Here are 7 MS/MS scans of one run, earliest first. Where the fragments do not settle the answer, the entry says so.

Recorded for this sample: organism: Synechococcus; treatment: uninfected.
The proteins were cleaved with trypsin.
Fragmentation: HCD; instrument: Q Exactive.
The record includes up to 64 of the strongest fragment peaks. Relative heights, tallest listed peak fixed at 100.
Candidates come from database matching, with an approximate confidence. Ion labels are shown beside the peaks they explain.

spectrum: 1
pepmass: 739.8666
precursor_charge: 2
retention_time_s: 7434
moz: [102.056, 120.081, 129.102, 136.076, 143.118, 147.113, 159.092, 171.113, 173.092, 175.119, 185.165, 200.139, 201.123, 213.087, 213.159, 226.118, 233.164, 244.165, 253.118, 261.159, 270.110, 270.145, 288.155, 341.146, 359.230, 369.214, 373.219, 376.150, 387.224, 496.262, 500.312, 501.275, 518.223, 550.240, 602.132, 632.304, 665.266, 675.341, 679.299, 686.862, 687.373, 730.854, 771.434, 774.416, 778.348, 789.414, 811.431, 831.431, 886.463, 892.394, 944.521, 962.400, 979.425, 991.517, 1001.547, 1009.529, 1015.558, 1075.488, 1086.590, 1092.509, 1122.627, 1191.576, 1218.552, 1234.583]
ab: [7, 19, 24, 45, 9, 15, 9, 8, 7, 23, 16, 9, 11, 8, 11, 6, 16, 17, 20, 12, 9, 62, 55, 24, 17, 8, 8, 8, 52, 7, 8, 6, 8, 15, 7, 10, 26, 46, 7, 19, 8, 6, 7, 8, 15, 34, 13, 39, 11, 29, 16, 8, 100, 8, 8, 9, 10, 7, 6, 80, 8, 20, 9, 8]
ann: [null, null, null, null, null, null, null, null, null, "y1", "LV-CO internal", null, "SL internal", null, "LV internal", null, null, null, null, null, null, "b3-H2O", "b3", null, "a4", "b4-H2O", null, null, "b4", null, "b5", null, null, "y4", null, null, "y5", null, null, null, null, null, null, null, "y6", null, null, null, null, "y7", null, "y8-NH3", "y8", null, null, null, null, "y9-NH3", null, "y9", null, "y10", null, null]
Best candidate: SSLVISNLDNTC(cam)R
Certainty: firm, 99%
Lower-ranked matches: n/a
Modifications: carbamidomethylation on C12; Formula: C59H103N19O23S; Mass error: -0.6 ppm; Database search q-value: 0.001

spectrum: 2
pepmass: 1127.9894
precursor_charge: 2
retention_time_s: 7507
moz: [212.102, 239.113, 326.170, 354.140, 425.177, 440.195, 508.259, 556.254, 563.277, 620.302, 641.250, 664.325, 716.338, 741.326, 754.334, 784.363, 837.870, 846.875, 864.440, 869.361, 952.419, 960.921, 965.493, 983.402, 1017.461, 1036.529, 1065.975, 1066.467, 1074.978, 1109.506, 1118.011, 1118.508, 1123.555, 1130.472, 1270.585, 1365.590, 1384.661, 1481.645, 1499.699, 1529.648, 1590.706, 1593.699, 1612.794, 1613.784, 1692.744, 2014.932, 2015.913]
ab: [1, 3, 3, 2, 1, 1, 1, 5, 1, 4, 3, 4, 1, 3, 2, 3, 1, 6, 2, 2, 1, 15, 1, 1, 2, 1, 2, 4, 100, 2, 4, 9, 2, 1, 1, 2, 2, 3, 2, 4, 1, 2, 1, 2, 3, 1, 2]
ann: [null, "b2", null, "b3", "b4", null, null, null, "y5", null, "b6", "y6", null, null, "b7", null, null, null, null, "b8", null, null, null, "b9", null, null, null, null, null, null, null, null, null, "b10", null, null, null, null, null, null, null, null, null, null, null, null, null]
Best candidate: HTDATDIDNFSATSDTNNSTK
Certainty: tentative, 40%
Lower-ranked matches: n/a

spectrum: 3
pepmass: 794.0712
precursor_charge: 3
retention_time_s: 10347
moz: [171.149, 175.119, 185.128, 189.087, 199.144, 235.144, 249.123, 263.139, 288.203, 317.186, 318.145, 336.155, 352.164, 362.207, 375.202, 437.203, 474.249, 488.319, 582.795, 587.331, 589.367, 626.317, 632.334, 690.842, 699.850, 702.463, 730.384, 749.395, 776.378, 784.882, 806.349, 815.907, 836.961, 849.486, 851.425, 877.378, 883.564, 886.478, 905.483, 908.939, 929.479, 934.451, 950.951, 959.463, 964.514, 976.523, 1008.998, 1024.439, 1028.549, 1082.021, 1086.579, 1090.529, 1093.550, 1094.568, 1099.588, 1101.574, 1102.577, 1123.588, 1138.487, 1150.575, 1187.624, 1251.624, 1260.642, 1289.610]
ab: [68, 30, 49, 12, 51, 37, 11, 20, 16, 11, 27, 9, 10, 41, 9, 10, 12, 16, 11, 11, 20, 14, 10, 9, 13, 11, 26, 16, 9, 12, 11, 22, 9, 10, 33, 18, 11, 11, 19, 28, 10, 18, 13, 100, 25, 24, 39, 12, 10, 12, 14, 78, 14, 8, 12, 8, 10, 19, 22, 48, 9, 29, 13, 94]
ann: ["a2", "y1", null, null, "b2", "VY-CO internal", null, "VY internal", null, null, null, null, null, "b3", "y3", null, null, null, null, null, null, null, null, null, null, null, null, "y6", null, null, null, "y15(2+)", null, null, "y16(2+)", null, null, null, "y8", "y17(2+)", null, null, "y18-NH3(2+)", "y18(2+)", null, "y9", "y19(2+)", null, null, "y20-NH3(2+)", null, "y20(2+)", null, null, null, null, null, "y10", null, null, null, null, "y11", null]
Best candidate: VVYVTDAGQANHFAGVFQVAER isolated at M+2
Certainty: firm, 99%
Lower-ranked matches: n/a
Modifications: none; Formula: C107H160N30O32; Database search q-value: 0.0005

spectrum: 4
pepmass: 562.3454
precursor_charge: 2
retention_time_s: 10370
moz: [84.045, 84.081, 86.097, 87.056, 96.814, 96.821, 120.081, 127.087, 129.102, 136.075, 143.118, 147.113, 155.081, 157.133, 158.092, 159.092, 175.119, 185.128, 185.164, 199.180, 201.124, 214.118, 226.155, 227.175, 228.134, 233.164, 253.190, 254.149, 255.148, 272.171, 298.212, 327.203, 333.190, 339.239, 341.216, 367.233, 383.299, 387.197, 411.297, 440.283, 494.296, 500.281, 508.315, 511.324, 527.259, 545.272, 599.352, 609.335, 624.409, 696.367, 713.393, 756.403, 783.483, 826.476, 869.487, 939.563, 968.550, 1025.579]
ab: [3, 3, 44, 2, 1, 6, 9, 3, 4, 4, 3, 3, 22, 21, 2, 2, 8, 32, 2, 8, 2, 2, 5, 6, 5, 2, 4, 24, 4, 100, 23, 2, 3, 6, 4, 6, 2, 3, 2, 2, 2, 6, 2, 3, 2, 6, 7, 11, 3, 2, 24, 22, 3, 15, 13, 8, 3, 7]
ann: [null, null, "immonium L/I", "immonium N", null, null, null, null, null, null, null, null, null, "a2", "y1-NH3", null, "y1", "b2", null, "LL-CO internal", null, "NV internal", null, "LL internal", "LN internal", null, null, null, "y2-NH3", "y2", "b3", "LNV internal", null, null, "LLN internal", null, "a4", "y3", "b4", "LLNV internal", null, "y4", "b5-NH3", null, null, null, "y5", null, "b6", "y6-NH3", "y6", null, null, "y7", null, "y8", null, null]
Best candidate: ALLLNVIDPR
Certainty: firm, 99%
Lower-ranked matches: n/a
Modifications: none; Formula: C51H90N14O14; Mass error: +0.1 ppm; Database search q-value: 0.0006

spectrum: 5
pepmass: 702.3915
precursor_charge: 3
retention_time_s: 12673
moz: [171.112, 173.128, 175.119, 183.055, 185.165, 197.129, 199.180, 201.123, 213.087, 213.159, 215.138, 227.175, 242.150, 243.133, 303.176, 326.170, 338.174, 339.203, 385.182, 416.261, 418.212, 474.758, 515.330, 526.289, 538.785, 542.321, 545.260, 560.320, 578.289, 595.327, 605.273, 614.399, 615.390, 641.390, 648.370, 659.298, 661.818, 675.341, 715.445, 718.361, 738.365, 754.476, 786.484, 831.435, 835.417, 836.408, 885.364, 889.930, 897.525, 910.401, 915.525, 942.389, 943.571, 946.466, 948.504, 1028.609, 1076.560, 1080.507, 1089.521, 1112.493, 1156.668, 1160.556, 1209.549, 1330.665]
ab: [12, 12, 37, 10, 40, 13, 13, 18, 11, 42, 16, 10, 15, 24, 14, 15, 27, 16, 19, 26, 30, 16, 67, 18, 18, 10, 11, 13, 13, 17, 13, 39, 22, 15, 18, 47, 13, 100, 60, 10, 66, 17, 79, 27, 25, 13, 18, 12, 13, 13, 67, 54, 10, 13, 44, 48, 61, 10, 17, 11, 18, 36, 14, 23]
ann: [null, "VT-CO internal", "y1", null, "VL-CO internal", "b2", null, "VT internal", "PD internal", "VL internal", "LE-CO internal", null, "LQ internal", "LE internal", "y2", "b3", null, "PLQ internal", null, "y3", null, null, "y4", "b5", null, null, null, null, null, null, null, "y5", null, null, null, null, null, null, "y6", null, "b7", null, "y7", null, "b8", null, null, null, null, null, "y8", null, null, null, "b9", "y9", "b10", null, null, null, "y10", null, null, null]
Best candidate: VPEVTPDPLQLEATVVLQR isolated at M+1
Certainty: good, 95%
Lower-ranked matches: n/a
Modifications: none; Formula: C94H158N24O30; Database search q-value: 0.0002

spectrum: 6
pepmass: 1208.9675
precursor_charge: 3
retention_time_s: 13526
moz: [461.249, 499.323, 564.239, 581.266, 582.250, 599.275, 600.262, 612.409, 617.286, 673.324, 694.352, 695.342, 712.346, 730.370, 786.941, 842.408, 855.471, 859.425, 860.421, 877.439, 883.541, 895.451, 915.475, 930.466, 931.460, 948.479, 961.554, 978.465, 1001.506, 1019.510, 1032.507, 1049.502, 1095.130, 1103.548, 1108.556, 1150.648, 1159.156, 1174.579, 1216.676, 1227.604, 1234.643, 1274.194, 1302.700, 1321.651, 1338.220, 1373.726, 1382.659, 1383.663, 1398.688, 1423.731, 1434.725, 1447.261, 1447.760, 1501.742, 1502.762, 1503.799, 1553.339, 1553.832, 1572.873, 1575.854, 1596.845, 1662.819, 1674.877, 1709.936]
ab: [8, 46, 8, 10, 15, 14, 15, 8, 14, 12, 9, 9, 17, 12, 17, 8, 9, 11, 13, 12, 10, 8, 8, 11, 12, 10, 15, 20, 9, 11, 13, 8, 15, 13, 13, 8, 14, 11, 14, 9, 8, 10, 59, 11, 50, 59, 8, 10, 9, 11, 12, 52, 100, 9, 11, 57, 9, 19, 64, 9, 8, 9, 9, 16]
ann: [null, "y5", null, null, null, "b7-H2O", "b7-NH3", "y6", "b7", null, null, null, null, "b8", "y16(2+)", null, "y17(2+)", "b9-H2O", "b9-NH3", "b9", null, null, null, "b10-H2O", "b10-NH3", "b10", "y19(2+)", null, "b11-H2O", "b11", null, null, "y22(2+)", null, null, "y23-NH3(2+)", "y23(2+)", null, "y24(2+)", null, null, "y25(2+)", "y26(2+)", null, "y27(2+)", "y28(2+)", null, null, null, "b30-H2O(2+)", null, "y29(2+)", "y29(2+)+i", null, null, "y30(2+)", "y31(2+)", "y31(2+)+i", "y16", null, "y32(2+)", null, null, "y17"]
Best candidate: GSTANSVLFAAGDDQPAVLVHPPGAAYSAVFLPALAK isolated at M+2
Certainty: good, 90%
Lower-ranked matches: n/a
Modifications: none; Formula: C166H256N42O49; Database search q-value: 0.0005

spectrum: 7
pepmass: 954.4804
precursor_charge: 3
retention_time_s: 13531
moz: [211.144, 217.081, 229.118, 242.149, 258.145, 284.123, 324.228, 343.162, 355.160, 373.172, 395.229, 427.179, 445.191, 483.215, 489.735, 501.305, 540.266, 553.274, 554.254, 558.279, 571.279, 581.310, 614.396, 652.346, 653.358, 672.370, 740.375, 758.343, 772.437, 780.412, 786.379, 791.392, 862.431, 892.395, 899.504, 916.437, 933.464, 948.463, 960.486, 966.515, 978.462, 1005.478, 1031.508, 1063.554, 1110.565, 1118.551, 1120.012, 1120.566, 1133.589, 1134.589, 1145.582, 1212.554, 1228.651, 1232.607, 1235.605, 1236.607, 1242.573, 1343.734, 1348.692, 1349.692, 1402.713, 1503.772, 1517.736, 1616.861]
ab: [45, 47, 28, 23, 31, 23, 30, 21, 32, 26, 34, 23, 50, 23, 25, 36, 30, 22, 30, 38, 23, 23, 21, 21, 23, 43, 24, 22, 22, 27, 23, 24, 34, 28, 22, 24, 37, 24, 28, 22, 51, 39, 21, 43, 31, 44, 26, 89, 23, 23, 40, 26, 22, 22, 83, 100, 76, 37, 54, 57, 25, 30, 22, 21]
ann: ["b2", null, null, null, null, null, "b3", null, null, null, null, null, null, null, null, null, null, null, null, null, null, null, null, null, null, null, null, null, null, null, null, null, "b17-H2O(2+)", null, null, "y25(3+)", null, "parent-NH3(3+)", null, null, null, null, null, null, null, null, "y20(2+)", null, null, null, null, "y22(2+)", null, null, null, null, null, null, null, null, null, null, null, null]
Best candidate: IPIINAGNGIDEHPTQAMADLYTMFK isolated at M+1
Certainty: tentative, 55%
Lower-ranked matches: n/a